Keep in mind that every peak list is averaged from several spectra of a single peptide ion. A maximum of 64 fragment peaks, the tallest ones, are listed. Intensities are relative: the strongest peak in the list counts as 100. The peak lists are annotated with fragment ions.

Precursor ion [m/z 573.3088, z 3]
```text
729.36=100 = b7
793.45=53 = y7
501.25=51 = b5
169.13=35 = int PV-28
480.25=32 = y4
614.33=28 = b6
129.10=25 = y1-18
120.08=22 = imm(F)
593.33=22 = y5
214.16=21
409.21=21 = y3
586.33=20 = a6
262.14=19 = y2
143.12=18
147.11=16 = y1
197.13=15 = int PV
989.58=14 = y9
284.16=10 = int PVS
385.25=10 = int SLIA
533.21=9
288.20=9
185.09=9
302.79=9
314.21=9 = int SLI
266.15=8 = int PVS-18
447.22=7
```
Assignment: RDATGIDPVSLIAFDK, almost certain
Modifications: none
Calculated monoisotopic mass: 1716.9046 Da
Backbone bonds with an ion: 9 of 15
Species: Escherichia coli

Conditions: The sample was sourced from Escherichia coli. Fragmentation was done with HCD.